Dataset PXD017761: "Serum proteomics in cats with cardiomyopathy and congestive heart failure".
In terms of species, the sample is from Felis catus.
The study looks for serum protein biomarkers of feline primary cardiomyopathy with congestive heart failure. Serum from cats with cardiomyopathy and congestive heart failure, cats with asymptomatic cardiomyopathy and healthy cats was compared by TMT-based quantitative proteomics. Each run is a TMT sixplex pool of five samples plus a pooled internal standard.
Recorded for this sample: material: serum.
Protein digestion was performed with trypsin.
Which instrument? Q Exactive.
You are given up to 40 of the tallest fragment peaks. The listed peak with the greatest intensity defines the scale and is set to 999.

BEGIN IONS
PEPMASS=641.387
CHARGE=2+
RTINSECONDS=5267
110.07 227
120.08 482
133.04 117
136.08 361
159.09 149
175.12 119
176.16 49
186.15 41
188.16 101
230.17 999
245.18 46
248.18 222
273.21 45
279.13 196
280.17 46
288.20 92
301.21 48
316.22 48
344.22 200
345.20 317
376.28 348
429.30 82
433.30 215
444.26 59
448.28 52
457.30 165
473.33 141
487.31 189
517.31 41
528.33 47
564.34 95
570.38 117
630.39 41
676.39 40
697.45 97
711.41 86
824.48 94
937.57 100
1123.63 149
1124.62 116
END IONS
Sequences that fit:
#1 (+229.16)-NILFMGK(+229.16) via the M+1 peak [good]
Molecular formula: C54[13C]8H103N11[15N]2O13S; Calculated mass: 1279.7728 Da; Explained intensity: 49%
Peaks accounted for: 120.08 immonium F, 230.17 intact tag, 316.22 a(1), 344.22 b(1), 376.28 y(1), 429.30 a(2), 433.30 y(2), 457.30 b(2), 564.34 y(3), 570.38 b(3), 711.41 y(4), 824.48 y(5), 937.57 y(6)